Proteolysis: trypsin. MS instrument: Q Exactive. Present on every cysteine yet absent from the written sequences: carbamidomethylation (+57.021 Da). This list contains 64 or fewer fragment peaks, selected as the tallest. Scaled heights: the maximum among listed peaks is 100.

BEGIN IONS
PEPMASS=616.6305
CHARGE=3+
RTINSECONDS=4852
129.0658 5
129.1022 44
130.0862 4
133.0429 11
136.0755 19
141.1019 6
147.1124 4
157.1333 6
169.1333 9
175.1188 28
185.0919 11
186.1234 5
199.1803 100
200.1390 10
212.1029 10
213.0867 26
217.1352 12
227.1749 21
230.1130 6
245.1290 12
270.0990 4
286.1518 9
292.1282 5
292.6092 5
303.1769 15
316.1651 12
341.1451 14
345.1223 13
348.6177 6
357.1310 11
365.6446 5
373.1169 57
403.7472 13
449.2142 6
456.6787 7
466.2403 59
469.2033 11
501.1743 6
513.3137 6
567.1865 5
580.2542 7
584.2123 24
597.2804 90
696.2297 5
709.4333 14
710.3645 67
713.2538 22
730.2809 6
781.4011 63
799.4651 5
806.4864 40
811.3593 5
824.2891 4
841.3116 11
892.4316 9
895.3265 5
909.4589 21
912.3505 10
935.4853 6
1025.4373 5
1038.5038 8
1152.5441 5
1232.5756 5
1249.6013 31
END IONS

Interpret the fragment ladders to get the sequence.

The neutral mass is 1846.870 Da for the 3+ precursor at m/z 616.6305.

y series from the C-terminal end, starting value H2O + H+ (19.018):
y1 175.1188: +156.1010 = R
y2 303.1769: +128.0581 = Q
y3 466.2403: +163.0634 = Y
y4 597.2804: +131.0401 = M
y5 710.3645: +113.0841 = L/I
y6 781.4011: +71.0366 = A
y7 909.4589: +128.0578 = Q
y8 1038.5038: +129.0449 = E
y9 1152.5441: +114.0403 = N
y10 1249.6013: +97.0572 = P
What is left from the last y ion to MH+: 598.28 = an unresolved gap

The steps fix <gap 598.28>PNEQALMYQR, where a mass stands for residues that they leave open. Leu and Ile weigh the same, so both are written L.

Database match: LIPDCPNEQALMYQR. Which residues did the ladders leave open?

598.28 = LIPDC(cam) (calculated 598.278)
Total: 1846.871 Da calculated, 1846.870 Da from the precursor.

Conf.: 0.99
Ions assigned: 133.0429 -> immonium C(cam), 136.0755 -> immonium Y, 175.1188 -> y1, 185.0919 -> PD-CO internal, 199.1803 -> a2, 212.1029 -> PN internal, 213.0867 -> PD internal, 217.1352 -> LM-CO internal, 227.1749 -> b2, 245.1290 -> LM internal, 286.1518 -> y2-NH3, 292.1282 -> YQ internal, 303.1769 -> y2, 341.1451 -> PNE internal, 373.1169 -> PDC internal, 449.2142 -> y3-NH3, 466.2403 -> y3, 469.2033 -> PNEQ internal, 501.1743 -> CPNE internal, 580.2542 -> y4-NH3, 584.2123 -> PDCPN internal, 597.2804 -> y4, 710.3645 -> y5, 713.2538 -> PDCPNE internal, 781.4011 -> y6, 811.3593 -> y13++, 892.4316 -> y7-NH3, 909.4589 -> y7, 1038.5038 -> y8, 1152.5441 -> y9, 1232.5756 -> y10-NH3, 1249.6013 -> y10